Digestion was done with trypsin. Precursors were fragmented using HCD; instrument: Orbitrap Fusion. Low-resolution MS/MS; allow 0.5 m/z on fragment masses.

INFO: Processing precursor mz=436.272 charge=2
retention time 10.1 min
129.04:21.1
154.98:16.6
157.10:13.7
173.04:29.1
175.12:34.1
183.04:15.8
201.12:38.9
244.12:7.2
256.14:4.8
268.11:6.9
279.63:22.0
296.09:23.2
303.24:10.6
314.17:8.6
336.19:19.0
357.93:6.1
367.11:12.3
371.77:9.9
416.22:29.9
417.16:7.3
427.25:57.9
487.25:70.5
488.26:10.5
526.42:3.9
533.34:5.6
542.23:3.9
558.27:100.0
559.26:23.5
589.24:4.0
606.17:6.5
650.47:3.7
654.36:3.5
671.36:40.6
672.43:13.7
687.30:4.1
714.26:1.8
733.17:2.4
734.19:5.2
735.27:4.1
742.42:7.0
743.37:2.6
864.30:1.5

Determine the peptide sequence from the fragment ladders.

Precursor m/z = 436.272, charge = 2+, neutral mass = 870.529 Da.

y series read C-terminus first; origin at water plus a proton (19.018):
y1 175.12: +156.10 = R
y2 303.24: +128.12 = K/Q
y3 416.22: +112.98 = L/I
y4 487.25: +71.03 = A
y5 558.27: +71.02 = A
y6 671.36: +113.09 = L/I
y7 742.42: +71.06 = A
The last y ion falls 129.12 short of MH+, which corresponds to E

b-ion ladder, read starting at the N-terminus, from a single proton (1.007):
b2 201.12: +200.11 = a gap that fits A + E, or C + P, or L/I + S, or T + V (order open)
b3 314.17: +113.05 = L/I

The sequence assigned to this spectrum is EALAALKR, and its computed mass is 870.529 Da. Note that the steps do not separate L from I or K from Q.

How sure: very high, 99%
Fragment ions:
157.10 y(1)-H2O
173.04 a(2)
175.12 y(1)
183.04 b(2)-H2O
201.12 b(2)
244.12 y(4)(2+)
279.63 y(5)(2+)
296.09 b(3)-H2O
303.24 y(2)
314.17 b(3)
336.19 y(6)(2+)
367.11 b(4)-H2O
371.77 y(7)(2+)
416.22 y(3)
417.16 y(3) isotope
427.25 p-H2O(2+)
487.25 y(4)
488.26 y(4) isotope
558.27 y(5)
559.26 y(5) isotope
654.36 y(6)-NH3
671.36 y(6)
672.43 y(6) isotope
742.42 y(7)
743.37 y(7) isotope